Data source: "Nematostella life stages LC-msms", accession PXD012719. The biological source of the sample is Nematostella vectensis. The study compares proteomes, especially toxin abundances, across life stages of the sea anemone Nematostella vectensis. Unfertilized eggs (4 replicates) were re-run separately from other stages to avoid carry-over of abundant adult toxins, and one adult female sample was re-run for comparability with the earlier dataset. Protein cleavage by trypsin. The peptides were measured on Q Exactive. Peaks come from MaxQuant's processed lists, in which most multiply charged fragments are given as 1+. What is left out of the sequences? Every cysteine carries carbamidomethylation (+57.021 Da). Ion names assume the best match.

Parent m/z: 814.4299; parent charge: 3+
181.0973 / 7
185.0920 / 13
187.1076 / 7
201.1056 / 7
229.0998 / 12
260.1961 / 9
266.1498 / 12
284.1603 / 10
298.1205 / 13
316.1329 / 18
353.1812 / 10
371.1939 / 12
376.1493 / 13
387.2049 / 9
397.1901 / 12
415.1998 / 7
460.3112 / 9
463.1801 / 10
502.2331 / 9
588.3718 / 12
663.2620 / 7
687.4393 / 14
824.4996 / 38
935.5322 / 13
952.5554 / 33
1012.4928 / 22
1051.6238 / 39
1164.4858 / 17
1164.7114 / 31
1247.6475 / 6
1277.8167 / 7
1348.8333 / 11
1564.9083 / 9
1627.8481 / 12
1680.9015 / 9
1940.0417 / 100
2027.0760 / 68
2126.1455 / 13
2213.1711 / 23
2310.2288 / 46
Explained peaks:
185.0920	int(PS)
187.1076	int(SV)
201.1056	a2
229.0998	b2
260.1961	y2
266.1498	int(PSV-H2O)
284.1603	int(PSV)
298.1205	b3-H2O
316.1329	b3
371.1939	int(PSVS)
376.1493	int(PYD)
387.2049	a4
397.1901	b4-H2O
415.1998	b4
460.3112	y4
463.1801	int(SPYD)
502.2331	b5
588.3718	y5
663.2620	int(PYDSEA)
687.4393	y6
824.4996	y7
935.5322	y8-NH3
952.5554	y8
1051.6238	y9
1164.4858	b11
1164.7114	y10
1348.8333	y12
1564.9083	y14
1940.0417	y17
2027.0760	y18
2126.1455	y19
2213.1711	y20
2310.2288	y21
Best hit: MPSVSPYDSEALLVQHVQSLLK
Est. probability: 99%
Modifications: none
Calculated mass: 2440.2672 Da
Mass error: +0.3 ppm
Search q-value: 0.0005
From protein: Saccharopine dehydrogenase [NAD(+), L-lysine-forming] (NEMVEDRAFT_v1g165768, A7S2W5)
Protein's organism: Nematostella vectensis